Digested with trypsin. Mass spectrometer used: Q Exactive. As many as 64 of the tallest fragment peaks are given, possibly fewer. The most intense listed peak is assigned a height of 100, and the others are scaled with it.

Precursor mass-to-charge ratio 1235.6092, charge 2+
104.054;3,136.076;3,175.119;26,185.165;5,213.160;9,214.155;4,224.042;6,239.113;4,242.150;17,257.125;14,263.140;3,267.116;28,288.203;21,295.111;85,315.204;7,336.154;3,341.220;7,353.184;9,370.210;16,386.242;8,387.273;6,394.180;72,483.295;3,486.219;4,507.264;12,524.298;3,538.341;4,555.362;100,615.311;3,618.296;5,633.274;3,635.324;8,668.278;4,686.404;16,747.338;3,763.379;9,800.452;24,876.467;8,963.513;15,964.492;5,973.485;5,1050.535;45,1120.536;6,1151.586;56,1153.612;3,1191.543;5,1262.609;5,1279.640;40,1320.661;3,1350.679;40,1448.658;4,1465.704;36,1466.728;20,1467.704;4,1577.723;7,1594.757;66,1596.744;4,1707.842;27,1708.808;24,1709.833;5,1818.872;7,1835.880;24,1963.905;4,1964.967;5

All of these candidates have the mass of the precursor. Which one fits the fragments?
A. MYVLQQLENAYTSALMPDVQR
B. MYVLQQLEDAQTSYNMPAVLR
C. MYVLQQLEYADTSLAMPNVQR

MYVLQQLEDAQTSYNMPAVLR, listed as B. b and y ions that find a matching peak: 11 for A, 22 for B and 11 for C.

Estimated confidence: 0.99
Annotated peaks:
y(5) 555.362
b(2) 295.111
b(3) 394.180
y(14) 1594.757
y(10) 1151.586
y(9) 1050.535
y(11) 1279.640
y(12) 1350.679
y(13) 1465.704
a(2) 267.116
y(15) 1707.842
y(1) 175.119
y(7) 800.452
y(16) 1835.880
y(2) 288.203
int(LQ) 242.150
y(6) 686.404
int(LQQ) 370.210
y(8) 963.513
int(QQ) 257.125
b(4) 507.264
b(6) 763.379
int(VL) 213.160
b(5) 635.324
b(7) 876.467
y(16)-NH3 1818.872
y(14)-NH3 1577.723
int(VLQ) 341.220
y(3) 387.273
b(9) 1120.536
y(11)-NH3 1262.609
y(17)-H2O++ 973.485
b(5)-NH3 618.296
int(VL-CO) 185.165
int(QLED) 486.219
y(5)-NH3 538.341
int(LQ-CO) 214.155
int(LQQL) 483.295
imm M 104.054
imm Y 136.076
int(YV) 263.140